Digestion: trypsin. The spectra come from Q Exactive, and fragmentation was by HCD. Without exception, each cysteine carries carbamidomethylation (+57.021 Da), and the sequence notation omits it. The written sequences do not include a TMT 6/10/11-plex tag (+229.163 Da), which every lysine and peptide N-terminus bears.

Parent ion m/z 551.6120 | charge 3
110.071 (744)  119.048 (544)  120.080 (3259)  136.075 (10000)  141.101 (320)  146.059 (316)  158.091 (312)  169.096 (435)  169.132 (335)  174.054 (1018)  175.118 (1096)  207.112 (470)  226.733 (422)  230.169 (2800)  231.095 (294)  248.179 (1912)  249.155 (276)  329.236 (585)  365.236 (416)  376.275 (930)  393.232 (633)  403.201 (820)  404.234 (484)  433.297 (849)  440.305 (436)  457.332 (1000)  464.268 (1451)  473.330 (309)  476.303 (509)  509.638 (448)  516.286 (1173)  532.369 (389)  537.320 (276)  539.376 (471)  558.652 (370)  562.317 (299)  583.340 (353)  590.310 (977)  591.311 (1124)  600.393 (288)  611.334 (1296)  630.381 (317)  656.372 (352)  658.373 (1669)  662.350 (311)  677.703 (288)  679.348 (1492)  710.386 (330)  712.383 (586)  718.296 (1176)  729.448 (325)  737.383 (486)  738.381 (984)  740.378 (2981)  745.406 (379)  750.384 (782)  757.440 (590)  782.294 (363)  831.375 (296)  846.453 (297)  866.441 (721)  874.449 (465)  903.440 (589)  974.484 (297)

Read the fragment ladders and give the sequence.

Neutral mass 1651.814 Da (precursor m/z 551.6120, 3+).

The y ions, taken from the C-terminus, build up from water plus a proton (19.018):
y1 175.118: +156.100 = R
y3 403.201: +228.083 = a gap that may be M + P, or N + N (this step gives no order)
y4 516.286: +113.085 = L/I
y5 679.348: +163.062 = Y
y6 750.384: +71.036 = A
Subtract the last y ion from the whole peptide (MH+): 902.44 = a gap, left open

b ladder, starting at 1.007 for a proton, read from the N-terminus:
b1 393.232: +392.225 = Y with the terminal +229.16
b2 464.268: +71.036 = A
b3 611.334: +147.066 = F
b4 740.378: +129.044 = E
b5 903.440: +163.062 = Y
b6 974.484: +71.044 = A

Putting the steps together: YAFEYAYL[228.083 Da]R. This is not a full sequence. Leu and Ile weigh the same, so both are written L.

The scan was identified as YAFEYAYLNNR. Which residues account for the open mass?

228.083 = NN (calculated 228.086)
Whole peptide: calculated 1651.820 Da, measured 1651.814.

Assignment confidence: very high
Assigned peaks: 136.075 is imm. Y, 120.080 is imm. F, 740.378 is b(4), 230.169 is whole tag, 679.348 is y(5), 464.268 is b(2), 611.334 is b(3), 516.286 is y(4), 175.118 is y(1), 403.201 is y(3), 750.384 is y(6), 393.232 is b(1), 903.440 is b(5), 712.383 is a(4), 365.236 is a(1), 583.340 is a(3), 158.091 is y(1)-NH3, 974.484 is b(6)